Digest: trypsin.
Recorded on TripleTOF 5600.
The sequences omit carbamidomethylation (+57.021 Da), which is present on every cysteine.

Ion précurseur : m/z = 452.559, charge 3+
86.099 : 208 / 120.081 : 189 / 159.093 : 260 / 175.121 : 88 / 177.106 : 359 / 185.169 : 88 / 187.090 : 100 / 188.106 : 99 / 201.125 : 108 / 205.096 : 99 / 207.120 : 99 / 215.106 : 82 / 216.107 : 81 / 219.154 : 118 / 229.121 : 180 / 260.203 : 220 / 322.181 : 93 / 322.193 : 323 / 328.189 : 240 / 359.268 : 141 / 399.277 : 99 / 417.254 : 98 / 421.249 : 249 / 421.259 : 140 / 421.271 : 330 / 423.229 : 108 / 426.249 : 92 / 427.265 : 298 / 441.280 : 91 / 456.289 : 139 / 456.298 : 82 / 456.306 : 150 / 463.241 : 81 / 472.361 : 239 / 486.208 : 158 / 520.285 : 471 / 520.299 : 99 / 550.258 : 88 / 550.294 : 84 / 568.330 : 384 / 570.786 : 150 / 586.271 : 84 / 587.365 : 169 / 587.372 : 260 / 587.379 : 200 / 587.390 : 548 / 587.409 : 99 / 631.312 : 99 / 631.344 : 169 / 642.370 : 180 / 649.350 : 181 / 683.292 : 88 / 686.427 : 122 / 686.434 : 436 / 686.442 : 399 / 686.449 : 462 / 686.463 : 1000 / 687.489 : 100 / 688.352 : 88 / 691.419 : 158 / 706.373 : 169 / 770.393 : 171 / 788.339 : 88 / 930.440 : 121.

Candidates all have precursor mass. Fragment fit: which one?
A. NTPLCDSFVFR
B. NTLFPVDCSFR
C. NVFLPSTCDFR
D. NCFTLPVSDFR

A
The number of matched b and y ions is 8 for A, 3 for B, 2 for C and 2 for D.

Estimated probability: 0.99
Fragment annotation: y(1) +R = 175.121; y(2) +F = 322.193; y(3) +V = 421.259; y(4) +F = 568.330; y(5)^2 +S = 328.189; y(6) +D = 770.393; y(9)^2 +PLC = 570.786; b(5) = 586.271; b(7) +DS = 788.339; b(6)-18 = 683.292; a(2) = 188.106; Imm-L/I = 86.099; Imm-F = 120.081